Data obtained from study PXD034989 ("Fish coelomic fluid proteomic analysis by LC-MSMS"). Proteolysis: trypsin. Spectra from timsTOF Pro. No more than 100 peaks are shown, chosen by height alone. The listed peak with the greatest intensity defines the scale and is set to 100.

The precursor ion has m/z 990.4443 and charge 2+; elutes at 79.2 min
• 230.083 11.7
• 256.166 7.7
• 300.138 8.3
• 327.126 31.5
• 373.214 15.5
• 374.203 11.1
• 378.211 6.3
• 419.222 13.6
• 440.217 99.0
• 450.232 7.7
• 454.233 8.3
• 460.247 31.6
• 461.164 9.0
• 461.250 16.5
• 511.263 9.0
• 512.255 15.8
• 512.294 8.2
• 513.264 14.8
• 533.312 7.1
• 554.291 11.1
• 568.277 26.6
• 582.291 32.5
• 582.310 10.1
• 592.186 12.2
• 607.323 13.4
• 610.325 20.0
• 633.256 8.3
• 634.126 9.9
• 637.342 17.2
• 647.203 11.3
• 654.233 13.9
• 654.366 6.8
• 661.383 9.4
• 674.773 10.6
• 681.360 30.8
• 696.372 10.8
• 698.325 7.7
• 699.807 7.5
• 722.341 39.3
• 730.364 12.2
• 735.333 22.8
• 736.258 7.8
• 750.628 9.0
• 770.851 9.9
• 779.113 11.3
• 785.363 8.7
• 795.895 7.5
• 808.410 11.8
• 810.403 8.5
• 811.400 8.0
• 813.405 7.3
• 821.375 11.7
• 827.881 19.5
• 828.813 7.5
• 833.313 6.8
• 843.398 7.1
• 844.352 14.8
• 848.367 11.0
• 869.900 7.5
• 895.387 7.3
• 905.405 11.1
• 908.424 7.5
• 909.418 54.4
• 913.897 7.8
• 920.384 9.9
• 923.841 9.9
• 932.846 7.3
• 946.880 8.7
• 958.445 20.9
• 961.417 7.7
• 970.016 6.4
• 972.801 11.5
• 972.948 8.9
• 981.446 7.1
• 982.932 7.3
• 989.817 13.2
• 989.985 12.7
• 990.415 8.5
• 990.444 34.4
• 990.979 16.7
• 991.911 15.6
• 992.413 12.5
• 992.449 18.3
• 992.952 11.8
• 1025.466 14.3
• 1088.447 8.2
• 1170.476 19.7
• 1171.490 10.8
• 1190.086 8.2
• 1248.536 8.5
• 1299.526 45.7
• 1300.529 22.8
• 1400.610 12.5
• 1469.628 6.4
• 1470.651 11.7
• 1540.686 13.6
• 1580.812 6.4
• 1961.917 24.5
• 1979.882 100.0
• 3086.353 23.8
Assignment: YYIAAVEM[Oxidation]DWDFSPTR, probability 0.99
PTMs: oxidation on M8
Elemental formula: C91H126N20O28S
Explained intensity: 41%
Backbone bonds with an ion: 10 of 15
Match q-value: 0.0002
Neutral mass: 1978.874 Da
Ion assignments: 256.166 [int. IAA]; 373.214 [y(3)]; 440.217 [b(3)]; 460.247 [y(4)]; 461.250 [y(4) iso1]; 511.263 [b(4)]; 582.291 [b(5)]; 607.323 [y(5)]; 681.360 [b(6)]; 699.807 [y(11)++]; 722.341 [y(6)]; 735.333 [y(12)++]; 770.851 [y(13)++]; 810.403 [b(7)]; 811.400 [b(7) iso1]; 908.424 [y(7)]; 958.445 [precursor-CH4SO++]; 981.446 [precursor-H2O++]; 990.444 [precursor++]; 1170.476 [y(9)]; 1299.526 [y(10)]; 1300.529 [y(10) iso1]; 1469.628 [y(12)]; 1540.686 [y(13)]; 1979.882 [precursor]